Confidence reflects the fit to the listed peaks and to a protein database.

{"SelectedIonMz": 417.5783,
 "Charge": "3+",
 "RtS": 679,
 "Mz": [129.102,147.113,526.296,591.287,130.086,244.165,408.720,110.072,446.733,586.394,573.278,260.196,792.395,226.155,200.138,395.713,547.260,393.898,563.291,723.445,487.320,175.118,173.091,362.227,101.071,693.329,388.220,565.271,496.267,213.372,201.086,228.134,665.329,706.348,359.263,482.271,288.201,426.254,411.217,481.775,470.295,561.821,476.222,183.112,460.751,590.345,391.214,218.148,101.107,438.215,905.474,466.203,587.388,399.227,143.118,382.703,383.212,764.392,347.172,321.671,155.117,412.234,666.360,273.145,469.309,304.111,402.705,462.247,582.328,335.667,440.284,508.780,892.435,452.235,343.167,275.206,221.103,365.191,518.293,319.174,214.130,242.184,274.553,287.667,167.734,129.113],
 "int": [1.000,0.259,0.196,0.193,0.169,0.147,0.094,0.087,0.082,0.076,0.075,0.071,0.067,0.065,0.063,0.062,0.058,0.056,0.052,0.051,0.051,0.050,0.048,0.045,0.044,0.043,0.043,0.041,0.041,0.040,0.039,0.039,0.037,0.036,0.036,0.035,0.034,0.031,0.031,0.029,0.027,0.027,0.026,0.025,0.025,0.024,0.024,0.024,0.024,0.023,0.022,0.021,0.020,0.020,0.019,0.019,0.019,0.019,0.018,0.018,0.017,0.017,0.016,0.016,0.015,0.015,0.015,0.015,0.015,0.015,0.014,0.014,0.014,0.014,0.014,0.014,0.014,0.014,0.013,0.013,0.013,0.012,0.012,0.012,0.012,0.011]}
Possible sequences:
* AKAEQHVQVIK: near certain
Chemical formula: C55H95N17O16
Theoretical neutral mass: 1249.7143 Da
Precursor mass error: -1.0 ppm
Share of listed intensity explained: 63%
Observed mass: 1249.713 Da
Order not fixed by the main ion series: A3-E4
Matched peaks: immonium Q 101.071; immonium K 101.107; immonium H 110.072; y1-H2O 129.102; y1-NH3 130.086; y1 147.113; b2-NH3 183.112; b2 200.138; y2-H2O 242.184; y4++ 244.165; y2 260.196; y3 359.263; y6++ 362.227; int(QHV) 365.191; b7++ 382.703; y10+++ 393.898; y7++ 426.254; b8-NH3++ 438.215; int(VQVI) 440.284; b8++ 446.733; int(AEQH) 466.203; y4-H2O 469.309; y4-NH3 470.295; y8-H2O++ 481.775; y8-NH3++ 482.271; y4 487.320; b9++ 496.267; y9++ 526.296; y5 586.394; y10++ 590.345; b6 665.329; y6 723.445; b7 764.392

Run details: Species sampled: Maribacter sp. MAR_2009_72. Recorded for this sample: strain: MAR_2009_72 (DSM 29384); material: cells; medium: HaHa_100V with 0.3 g/L casamino acids; treatment: galactose; dose: 2 g/L; time: harvest at OD600 0.25. Protease: trypsin. Fragmentation by HCD; spectra measured on Q Exactive HF.